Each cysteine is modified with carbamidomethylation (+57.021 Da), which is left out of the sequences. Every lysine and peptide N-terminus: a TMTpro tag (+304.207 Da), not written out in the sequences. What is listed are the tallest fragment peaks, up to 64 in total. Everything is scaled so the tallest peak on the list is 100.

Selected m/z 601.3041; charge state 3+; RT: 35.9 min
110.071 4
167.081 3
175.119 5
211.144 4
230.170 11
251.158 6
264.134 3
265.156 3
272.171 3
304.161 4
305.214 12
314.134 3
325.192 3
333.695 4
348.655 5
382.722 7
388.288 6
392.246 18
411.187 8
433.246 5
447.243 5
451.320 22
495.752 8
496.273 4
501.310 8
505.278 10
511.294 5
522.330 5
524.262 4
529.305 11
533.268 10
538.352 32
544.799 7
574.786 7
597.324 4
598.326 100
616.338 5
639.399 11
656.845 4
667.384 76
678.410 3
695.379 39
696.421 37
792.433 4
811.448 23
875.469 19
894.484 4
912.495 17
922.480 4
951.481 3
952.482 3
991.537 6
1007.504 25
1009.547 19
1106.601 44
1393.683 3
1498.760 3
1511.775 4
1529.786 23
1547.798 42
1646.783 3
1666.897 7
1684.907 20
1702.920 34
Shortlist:
1. SHS(ph)PPTDGTSK (confidence 0.99)
Cleavages seen: 10 of 10; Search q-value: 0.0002; From protein: Poly(A) polymerase gamma (Papolg, Q6PCL9); Neutral mass: 1800.890 Da; Residues whose order the peaks leave open: none
Fragment ions:
- b3-H3PO4, 598.326
- y8, 1106.601
- b4-H3PO4, 695.379
- y4, 696.421
- y2, 538.352
- y5, 811.448
- y1, 451.320
- y7, 1009.547
- b1, 392.246
- y6, 912.495
- tag ion, 305.214
- y3, 639.399
- b2, 529.305
- y7 2+, 505.278
- b8-H3PO4 2+, 533.268
- internal PPTD, 411.187
- a2, 501.310
- y8-H2O 2+, 544.799
- y7-H2O, 991.537
- b3 2+, 348.655
- b6-H3PO4 2+, 447.243
- b2-H2O, 511.294
- immonium H, 110.071
- y10-H3PO4 2+, 656.845
- b5-H3PO4, 792.433
- y7-H2O 2+, 496.273
- y6-H2O, 894.484
- y4-H2O, 678.410
- b2 2+, 265.156
- internal PTD, 314.134

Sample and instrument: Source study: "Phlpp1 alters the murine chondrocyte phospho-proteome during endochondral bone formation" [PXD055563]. The biological source of the sample is Mus musculus. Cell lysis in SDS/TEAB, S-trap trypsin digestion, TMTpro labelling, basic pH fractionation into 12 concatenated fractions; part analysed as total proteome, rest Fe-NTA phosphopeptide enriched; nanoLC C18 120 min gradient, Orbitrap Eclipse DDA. Sample details: material: chondrocytes; extract: phosphopeptide enriched (Fe-NTA); fraction: 04. Protein digestion was performed with trypsin.